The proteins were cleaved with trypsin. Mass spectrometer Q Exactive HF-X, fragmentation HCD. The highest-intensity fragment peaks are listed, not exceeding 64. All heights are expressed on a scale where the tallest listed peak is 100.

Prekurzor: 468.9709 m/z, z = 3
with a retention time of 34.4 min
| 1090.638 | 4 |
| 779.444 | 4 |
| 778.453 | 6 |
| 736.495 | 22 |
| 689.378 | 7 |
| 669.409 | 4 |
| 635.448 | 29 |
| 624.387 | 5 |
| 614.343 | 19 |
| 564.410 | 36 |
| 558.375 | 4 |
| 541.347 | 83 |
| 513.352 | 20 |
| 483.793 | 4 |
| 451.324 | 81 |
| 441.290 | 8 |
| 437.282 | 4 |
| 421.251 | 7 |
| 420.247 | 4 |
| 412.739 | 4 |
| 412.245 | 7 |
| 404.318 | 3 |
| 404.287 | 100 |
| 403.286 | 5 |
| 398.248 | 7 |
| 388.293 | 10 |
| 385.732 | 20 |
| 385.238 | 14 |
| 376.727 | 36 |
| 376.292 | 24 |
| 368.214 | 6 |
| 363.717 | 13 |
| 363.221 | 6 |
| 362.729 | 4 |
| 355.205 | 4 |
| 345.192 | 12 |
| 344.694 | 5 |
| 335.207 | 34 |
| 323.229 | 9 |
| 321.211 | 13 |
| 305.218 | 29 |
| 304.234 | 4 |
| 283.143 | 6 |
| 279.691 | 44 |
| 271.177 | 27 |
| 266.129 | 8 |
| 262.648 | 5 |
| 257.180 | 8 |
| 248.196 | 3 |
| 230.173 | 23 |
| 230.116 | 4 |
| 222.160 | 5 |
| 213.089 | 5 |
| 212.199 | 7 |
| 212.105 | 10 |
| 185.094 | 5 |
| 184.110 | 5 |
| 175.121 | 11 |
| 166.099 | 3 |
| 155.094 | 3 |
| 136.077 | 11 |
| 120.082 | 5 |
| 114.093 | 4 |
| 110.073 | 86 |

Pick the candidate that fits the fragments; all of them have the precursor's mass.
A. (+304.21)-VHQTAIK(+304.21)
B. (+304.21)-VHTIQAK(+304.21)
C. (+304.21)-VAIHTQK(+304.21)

(A)
Matched b and y ions: 11 for A, 4 for B and 2 for C.

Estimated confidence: secure
Matched peaks:
m/z 110.073: imm(H)
m/z 212.105: internal QT-H2O
m/z 230.116: internal QT
m/z 266.129: internal HQ
m/z 271.177: b2^2+
m/z 305.218: intact tag
m/z 335.207: b3^2+
m/z 376.292: a1
m/z 376.727: b4-H2O^2+
m/z 385.732: b4^2+
m/z 404.287: b1
m/z 412.245: b5-H2O^2+
m/z 412.739: b5-NH3^2+
m/z 421.251: b5^2+
m/z 451.324: y1
m/z 513.352: a2
m/z 541.347: b2
m/z 564.410: y2
m/z 635.448: y3
m/z 669.409: b3
m/z 736.495: y4